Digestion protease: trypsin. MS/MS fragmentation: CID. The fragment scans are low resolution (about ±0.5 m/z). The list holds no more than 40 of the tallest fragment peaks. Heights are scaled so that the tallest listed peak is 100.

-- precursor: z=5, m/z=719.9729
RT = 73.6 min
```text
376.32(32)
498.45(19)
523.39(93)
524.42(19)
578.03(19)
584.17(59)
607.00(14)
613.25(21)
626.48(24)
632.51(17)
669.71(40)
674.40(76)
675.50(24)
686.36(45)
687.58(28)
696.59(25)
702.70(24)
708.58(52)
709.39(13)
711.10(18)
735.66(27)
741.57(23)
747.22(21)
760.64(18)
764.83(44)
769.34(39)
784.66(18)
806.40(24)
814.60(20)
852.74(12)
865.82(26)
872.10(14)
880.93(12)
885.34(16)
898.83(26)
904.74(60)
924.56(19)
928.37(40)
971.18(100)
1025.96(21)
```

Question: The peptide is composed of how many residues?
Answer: Number of residues: 27.

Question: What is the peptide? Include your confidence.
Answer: [TMT6plex]-RPASHQTFPLQQESGQTVEC[Carbamidomethyl]TVAQYFK[TMT6plex]
Probability: 0.99

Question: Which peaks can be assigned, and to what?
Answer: 376.32 (y(1)), 523.39 (y(2)), 524.42 (y(2) M+1), 578.03 (b(8)^2+), 584.17 (b(13)^3+), 626.48 (b(9)^2+), 686.36 (y(3)), 708.58 (b(17)^3+), 741.57 (b(18)^3+), 747.22 (b(11)^2+), 784.66 (b(19)^3+), 814.60 (y(4)), 880.93 (y(13)^2+), 885.34 (y(5)), 904.74 (b(22)^3+), 928.37 (b(23)^3+), 971.18 (b(24)^3+)